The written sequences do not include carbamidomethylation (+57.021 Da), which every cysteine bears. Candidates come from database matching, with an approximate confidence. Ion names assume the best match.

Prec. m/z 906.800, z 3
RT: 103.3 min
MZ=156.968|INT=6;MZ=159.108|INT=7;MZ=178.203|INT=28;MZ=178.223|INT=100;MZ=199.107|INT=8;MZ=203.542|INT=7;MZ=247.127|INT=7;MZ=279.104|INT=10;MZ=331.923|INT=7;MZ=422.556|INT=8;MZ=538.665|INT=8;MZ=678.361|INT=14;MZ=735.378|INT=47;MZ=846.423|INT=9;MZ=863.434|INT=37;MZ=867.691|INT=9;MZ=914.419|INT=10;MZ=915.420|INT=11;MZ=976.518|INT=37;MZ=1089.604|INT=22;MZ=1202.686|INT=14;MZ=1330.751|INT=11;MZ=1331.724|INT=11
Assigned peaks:
- y6, 735.378
- y8, 976.518
- y7, 863.434
- y9, 1089.604
- y10, 1202.686
- y5, 678.361
- y12, 1330.751
- b10 iso1, 915.420
- b10, 914.419
- int PT, 199.107
Candidate: GGGPTSSEQIMK[GG]TGALLLQGFIQDR, fairly confident
Modifications: a diglycine remnant of ubiquitin on K12
Intensity explained: 50%
Backbone bonds with an ion: 8 of 24
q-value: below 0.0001
From protein: Apoptosis regulator BAX (BAX, Q07812)
Protein's organism: Homo sapiens
Observed mass: 2717.378 Da
Order not shown by the fragments: G1-I10, M11-T13, G14-A15, F21-R25

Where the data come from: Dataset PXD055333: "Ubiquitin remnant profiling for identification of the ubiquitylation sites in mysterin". Sample source (organism): Homo sapiens. The sample: strain: HEK293T; material: cells; genotype: mysterin RING finger mutant (H4014N) overexpression; extract: K-ε-GG ubiquitin remnant peptide enrichment. The protease here was trypsin. Recorded with HCD fragmentation (instrument: Orbitrap Fusion Lumos).